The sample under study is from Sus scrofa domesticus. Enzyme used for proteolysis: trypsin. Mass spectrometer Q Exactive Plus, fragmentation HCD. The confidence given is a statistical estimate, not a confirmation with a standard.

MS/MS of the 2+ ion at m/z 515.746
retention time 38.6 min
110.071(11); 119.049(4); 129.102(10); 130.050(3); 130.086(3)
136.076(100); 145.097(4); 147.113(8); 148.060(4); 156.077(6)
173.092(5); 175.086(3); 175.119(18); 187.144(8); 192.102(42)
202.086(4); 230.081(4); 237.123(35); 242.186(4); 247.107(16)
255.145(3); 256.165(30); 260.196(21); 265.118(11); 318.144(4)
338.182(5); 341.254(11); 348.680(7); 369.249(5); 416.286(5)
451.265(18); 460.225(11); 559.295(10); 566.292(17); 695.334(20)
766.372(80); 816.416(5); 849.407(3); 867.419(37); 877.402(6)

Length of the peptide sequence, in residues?
Its length is 8 residues.

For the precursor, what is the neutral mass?
1029.477 Da, which is the difference m/z − 1.00728 multiplied by 2.

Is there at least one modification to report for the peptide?
No.

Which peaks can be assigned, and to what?
y(1)+ +R at 175.119, y(2)+ +Y at 338.182, y(3)+ +L at 451.265, y(4)+ +D at 566.292, y(5)+ +E at 695.334, y(6)+ +A at 766.372, y(7)+ +T at 867.419, b(2)+ +YT at 265.118, y(7)-H2O+ at 849.407, b(2)-H2O+ at 247.107, b(3)-H2O+ at 318.144, a(2)+ at 237.123, int(TA-CO) at 145.097, int(TA) at 173.092, imm(Y) at 136.076

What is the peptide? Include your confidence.
YTAEDLYR
ID confidence: very strong

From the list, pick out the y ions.
y1, y2, y3, y4, y5, y6 and y7.

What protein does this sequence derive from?
Calcium voltage-gated channel auxiliary subunit gamma 5 (CACNG5, A0A8D1B569), residues 204 to 211; number of other genes with the same peptide: 2.

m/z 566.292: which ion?
m/z 566.292, ion y(4)+, the last 4 residues (DLYR), charge 1+.

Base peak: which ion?
The peak at m/z 136.076 is assigned to imm(Y), which represents the immonium ion of tyrosine.